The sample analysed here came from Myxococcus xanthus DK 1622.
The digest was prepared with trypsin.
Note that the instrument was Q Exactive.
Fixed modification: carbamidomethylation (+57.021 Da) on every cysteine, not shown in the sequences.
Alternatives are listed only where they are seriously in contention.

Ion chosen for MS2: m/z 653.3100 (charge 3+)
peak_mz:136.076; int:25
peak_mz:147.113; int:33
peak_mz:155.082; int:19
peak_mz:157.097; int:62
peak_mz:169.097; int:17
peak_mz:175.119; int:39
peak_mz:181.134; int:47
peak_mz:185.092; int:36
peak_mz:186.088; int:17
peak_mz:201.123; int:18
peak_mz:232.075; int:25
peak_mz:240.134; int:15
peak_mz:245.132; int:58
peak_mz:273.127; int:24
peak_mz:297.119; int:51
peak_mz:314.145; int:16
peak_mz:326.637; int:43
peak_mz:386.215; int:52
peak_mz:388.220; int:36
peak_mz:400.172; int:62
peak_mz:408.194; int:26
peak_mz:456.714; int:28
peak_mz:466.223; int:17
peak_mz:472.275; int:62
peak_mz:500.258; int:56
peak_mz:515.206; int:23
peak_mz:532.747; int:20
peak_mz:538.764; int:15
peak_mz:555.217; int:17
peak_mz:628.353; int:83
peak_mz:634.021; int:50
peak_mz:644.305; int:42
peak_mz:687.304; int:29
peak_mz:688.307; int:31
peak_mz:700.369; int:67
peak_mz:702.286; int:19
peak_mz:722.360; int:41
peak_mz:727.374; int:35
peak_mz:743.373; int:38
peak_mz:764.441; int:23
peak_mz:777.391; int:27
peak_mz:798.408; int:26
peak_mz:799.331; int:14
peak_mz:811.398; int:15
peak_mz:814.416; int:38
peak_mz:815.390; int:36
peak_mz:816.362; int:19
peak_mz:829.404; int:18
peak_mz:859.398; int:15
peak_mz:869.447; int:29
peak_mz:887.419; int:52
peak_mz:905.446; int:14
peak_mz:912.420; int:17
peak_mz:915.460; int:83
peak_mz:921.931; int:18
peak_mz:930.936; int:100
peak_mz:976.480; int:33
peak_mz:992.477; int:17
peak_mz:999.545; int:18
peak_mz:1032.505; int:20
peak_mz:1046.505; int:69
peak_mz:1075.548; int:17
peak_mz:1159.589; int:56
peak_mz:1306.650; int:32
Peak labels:
175.119	y1
386.215	y3
500.258	y4
628.353	y5
743.373	y6
814.416	y7
915.460	y8
1046.505	y9
1159.589	y10
1306.650	y11
722.360	y12(2+)
815.390	y14(2+)
887.419	y16(2+)
930.936	y17(2+)
185.092	b2
515.206	b6
326.637	b7(2+)
799.331	b8
400.172	b8(2+)
912.420	b9
456.714	b9(2+)
921.931	y17-H2O(2+)
157.097	a2
245.132	internal LM
Peptide call: PSGSADHFLMTADKNPNR, very likely
Modifications: none
Molecular formula: C82H128N26O28S
Theoretical neutral mass: 1956.9112 Da
Precursor error: -1.6 ppm
Bonds covered: 14 of 17
Neutral mass: 1956.908 Da
Order not shown by the fragments: G3-S4, A5-D6, P16-N17
Probably mixed in: ACVAQSPEFAAR/2 at m/z 653.81, with b2 232.075, y7 777.391, y8 905.446, y9 976.480, y10 1075.548